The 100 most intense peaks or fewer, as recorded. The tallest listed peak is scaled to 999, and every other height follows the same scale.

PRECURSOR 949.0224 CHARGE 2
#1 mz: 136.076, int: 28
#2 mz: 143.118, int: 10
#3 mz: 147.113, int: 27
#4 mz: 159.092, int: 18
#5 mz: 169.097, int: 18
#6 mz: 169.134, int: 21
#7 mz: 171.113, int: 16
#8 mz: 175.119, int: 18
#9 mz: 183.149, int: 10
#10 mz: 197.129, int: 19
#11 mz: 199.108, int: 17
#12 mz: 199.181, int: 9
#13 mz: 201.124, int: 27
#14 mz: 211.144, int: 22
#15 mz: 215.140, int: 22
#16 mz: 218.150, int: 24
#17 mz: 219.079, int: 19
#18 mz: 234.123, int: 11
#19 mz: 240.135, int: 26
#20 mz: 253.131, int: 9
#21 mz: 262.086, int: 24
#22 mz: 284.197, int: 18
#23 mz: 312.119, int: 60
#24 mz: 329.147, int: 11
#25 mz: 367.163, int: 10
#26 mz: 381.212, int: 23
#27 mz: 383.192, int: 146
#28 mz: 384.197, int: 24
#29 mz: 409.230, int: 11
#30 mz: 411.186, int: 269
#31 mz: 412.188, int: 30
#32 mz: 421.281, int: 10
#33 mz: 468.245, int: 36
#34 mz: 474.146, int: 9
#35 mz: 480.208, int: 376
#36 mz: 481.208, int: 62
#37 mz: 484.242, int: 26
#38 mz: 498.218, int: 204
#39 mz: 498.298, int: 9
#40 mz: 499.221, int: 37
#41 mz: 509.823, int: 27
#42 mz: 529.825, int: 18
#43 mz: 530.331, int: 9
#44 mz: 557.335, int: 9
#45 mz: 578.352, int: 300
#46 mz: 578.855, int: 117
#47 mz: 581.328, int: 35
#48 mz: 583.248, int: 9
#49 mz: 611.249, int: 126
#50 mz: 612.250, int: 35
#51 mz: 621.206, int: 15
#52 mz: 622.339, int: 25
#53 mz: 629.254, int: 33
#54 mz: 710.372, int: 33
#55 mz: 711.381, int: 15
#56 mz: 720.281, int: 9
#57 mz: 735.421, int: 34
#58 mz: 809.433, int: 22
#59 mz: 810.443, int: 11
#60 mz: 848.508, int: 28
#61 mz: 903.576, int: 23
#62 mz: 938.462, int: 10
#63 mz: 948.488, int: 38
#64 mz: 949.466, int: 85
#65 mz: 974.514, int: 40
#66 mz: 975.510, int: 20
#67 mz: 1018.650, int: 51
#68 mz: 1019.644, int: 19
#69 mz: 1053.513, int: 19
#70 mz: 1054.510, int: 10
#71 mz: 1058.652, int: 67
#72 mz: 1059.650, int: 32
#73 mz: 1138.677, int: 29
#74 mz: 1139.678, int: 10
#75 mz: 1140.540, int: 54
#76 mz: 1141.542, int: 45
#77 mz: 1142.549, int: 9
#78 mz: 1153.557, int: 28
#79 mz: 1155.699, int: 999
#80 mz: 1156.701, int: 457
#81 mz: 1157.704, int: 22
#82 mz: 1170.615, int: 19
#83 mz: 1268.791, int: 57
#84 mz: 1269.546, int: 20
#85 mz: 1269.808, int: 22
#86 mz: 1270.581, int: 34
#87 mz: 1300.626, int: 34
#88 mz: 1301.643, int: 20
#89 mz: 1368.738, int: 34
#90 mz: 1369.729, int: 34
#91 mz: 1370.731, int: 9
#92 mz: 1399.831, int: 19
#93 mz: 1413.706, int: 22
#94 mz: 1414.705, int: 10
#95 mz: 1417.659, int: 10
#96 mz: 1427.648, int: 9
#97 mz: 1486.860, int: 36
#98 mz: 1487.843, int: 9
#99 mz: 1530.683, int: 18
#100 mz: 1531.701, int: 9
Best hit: [-17.0265]-QEAVSMIPPLLLNVRPH
Confidence: confident
Lower-ranked matches: none close
Monoisotopic mass: 1896.0291 Da; Explained intensity: 73%; Measured neutral mass: 1896.030 Da; Residues the ladder does not order: Q1-A3, P9-L10, N13-V14, P16-H17
Peak labels: 143.118 (internal AV-CO), 171.113 (internal AV), 183.149 (internal IP-CO), 211.144 (internal IP), 219.079 (internal SM), 253.131 (y2), 312.119 (b3), 383.192 (a4), 384.197 (a4 iso1), 409.230 (y3), 411.186 (b4), 412.188 (b4 iso1), 421.281 (internal IPPL), 480.208 (b5-H2O), 481.208 (b5-H2O iso1), 498.218 (b5), 499.221 (b5 iso1), 529.825 (y9²⁺), 530.331 (y9²⁺ iso1), 578.352 (y10²⁺), 578.855 (y10²⁺ iso1), 611.249 (b6-H2O), 612.250 (b6-H2O iso1), 622.339 (y5), 629.254 (b6), 735.421 (y6), 848.508 (y7), 1058.652 (y9), 1059.650 (y9 iso1), 1138.677 (y10-NH3), 1139.678 (y10-NH3 iso1), 1155.699 (y10), 1156.701 (y10 iso1), 1157.704 (y10 iso2), 1268.791 (y11), 1399.831 (y12), 1486.860 (y13)

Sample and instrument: Sample origin: Homo sapiens. Recorded for this sample: strain: OVISE; material: cultured cells; genotype: ARID1A mutant with tet-inducible wild-type ARID1A; treatment: vehicle (DMSO); time: 96 h; medium: RPMI 1640 with 10% fetal calf serum. Fragmentation by HCD.